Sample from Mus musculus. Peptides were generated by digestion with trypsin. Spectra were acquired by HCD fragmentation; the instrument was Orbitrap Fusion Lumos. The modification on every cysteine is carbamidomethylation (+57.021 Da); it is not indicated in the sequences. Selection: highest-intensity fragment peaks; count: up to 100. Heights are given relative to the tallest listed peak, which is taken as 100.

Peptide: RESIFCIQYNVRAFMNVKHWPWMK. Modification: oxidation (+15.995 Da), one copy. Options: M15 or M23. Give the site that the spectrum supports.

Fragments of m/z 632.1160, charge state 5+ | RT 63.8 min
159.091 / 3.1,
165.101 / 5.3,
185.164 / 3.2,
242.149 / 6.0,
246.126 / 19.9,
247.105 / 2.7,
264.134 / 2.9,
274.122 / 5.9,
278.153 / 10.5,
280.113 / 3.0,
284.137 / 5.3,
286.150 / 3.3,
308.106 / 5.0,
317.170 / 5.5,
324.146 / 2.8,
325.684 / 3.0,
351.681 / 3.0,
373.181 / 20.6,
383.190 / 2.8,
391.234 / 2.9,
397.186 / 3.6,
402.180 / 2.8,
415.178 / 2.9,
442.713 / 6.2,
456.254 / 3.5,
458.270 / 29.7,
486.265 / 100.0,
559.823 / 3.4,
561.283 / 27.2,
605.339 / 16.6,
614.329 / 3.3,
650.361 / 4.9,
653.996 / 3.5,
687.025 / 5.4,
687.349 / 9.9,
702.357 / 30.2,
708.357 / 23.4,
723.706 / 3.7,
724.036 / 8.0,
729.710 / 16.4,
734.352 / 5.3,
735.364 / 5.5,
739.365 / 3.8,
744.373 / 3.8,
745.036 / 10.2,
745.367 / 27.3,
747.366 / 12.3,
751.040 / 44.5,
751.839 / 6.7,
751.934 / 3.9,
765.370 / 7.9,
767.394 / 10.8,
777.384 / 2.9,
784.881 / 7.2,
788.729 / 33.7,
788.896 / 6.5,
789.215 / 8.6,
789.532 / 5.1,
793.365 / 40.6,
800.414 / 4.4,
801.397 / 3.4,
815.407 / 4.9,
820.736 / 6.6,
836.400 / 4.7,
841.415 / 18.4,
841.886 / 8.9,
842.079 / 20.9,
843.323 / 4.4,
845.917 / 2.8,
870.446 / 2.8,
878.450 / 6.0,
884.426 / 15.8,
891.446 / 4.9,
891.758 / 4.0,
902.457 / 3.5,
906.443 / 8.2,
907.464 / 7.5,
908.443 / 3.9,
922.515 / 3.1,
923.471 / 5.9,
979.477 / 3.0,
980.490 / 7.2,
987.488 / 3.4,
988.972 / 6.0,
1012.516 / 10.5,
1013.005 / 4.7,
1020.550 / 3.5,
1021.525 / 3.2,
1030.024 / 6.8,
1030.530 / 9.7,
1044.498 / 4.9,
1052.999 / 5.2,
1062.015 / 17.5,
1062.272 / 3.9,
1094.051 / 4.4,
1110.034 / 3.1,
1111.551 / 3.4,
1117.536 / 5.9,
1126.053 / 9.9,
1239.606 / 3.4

It sits on M15: RESIFCIQYNVRAFM(ox)NVKHWPWMK. y2 at 278.153, y4 at 561.283 and y5 at 747.366 will fit M15 but will not fit M23.

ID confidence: 0.99
Marked peaks:
b4: 486.265
y17+++: 751.040
b6: 793.365
y18+++: 788.729
a4: 458.270
y4: 561.283
y16+++: 708.357
y19+++: 842.079
b3: 373.181
CI-CO internal: 246.126
y16++: 1062.015
y6: 884.426
y5: 747.366
y2: 278.153
y7: 1012.516
y17++: 1126.053
y16-CH4SO++ isotope: 1030.530
b7: 906.443
a6: 765.370
y15++: 980.490
y16-CH4SO++: 1030.024
y6++: 442.713
IQ internal: 242.149
a7: 878.450
y14++: 923.471
y17-NH3++: 1117.536
CI internal: 274.122
b5++: 317.170
WP internal: 284.137
FC internal: 308.106
y17-CH4SO++: 1094.051
b6++: 397.186
y15+++: 653.996
b2: 286.150
immonium W: 159.091
FC-CO internal: 280.113
PWM internal: 415.178
HW internal: 324.146
CIQ internal: 402.180